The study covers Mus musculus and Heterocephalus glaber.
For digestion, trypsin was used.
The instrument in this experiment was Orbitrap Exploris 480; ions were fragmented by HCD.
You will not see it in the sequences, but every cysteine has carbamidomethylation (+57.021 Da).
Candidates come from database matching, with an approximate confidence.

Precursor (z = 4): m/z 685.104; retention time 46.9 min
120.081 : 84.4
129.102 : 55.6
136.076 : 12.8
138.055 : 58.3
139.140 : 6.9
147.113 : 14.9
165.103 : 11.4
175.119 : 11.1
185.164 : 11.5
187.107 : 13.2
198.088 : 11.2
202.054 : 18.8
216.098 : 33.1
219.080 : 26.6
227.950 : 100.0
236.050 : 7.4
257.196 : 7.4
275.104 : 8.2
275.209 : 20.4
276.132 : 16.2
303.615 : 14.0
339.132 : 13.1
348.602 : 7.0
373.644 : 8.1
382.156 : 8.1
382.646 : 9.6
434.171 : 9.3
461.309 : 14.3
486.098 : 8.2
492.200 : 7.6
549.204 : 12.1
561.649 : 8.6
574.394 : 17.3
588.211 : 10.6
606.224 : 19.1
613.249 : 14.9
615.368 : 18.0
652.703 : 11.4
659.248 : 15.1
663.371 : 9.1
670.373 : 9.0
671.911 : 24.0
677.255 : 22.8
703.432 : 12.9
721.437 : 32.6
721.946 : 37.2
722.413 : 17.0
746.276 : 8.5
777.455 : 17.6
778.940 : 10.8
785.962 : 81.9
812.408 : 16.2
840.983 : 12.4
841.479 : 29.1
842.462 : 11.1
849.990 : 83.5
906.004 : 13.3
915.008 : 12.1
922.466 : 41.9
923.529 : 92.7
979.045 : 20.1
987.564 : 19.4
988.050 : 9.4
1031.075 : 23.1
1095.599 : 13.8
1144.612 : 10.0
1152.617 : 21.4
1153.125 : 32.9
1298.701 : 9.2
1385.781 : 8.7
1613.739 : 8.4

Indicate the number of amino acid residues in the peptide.
24 residues.

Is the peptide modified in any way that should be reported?
Yes. What should be reported: oxidation on M2.

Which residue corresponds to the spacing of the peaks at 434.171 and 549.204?
With a residue mass of 115.027, aspartate (D) matches the gap of 115.033.

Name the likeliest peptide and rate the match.
AM(+15.99)SQDGASQFQEVIRQELELSVKK
Confidence in the match: 99%

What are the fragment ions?
m/z 120.08: immonium F
m/z 129.10: y(1)-H2O
m/z 147.11: y(1)
m/z 187.11: int(SV)
m/z 198.09: int(SQ-H2O)
m/z 216.10: int(SQ)
m/z 219.08: b(2)
m/z 257.20: y(2)-H2O
m/z 275.21: y(2)
m/z 434.17: b(4)
m/z 461.31: y(4)
m/z 549.20: b(5)
m/z 574.39: y(5)
m/z 588.21: b(6)-H2O
m/z 606.22: b(6)
m/z 615.37: y(10)++
m/z 659.25: b(7)-H2O
m/z 671.91: y(11)++
m/z 677.26: b(7)
m/z 703.43: y(6)
m/z 721.44: y(12)++
m/z 746.28: b(8)-H2O
m/z 777.46: y(13)-NH3++
m/z 785.96: y(13)++
m/z 840.98: y(14)-H2O++
m/z 841.48: y(14)-NH3++
m/z 849.99: y(14)++
m/z 915.01: y(15)-NH3++
m/z 923.53: y(15)++
m/z 979.05: y(16)-NH3++
m/z 987.56: y(16)++
m/z 1031.08: y(17)++
m/z 1152.62: y(20)++
m/z 1153.13: y(20)++ M+1

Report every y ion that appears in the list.
y1, y2, y4, y5, y6, y10, y11, y12, y13, y14, y15, y16, y17 and y20.

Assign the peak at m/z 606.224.
The identity of the m/z 606.224 peak is b(6): the first 6 residues (AMSQDG), charge 1+.

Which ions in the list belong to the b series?
b2, b4, b5, b6 and b7.

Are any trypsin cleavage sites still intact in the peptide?
Yes; the enzyme missed 2, after R15 and K23.